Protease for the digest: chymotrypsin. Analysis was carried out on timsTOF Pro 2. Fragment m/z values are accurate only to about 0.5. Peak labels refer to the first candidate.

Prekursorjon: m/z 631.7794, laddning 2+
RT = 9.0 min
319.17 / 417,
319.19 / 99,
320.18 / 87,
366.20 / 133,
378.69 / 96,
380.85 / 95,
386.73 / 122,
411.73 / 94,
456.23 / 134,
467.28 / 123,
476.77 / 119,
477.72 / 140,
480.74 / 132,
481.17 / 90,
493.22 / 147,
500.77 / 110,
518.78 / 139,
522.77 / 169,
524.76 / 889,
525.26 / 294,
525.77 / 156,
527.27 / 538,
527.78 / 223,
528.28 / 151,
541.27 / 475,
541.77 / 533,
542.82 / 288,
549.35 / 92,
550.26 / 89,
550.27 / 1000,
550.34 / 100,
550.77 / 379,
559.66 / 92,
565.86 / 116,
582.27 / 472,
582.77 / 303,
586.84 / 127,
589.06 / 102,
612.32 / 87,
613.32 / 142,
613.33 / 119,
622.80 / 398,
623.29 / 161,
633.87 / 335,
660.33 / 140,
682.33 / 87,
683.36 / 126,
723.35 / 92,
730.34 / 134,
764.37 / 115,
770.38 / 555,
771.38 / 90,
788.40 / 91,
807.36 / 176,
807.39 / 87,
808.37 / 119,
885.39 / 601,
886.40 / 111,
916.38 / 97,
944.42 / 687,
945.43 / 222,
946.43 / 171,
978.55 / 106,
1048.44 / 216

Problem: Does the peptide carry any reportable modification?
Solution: None.

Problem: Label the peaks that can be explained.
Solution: 319.17 = y2 | 456.23 = y3 | 612.32 = y4 | 683.36 = y5 | 770.38 = y6 | 885.39 = y7 | 1048.44 = y8 | 524.76 = y8 2+ | 582.27 = y9 2+ | 493.22 = b4 | 807.36 = b7 | 944.42 = b8 | 541.27 = b9 2+ | 622.80 = prec-H2O 2+ | 771.38 = y6 iso1 | 886.40 = y7 iso1 | 945.43 = b8 iso1

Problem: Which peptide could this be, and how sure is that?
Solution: VDYDSARHHY (0.99)

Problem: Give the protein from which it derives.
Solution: Myc box-dependent-interacting protein 1 (BIN1, O00499), residues 148 to 157.

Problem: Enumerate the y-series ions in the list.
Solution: y2, y3, y4, y5, y6, y7, y8 and y9.

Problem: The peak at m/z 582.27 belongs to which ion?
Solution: The peak at m/z 582.27 is y9 2+: the last 9 residues (DYDSARHHY), charge 2+.

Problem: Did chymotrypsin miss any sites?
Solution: 1 altogether: after Y3.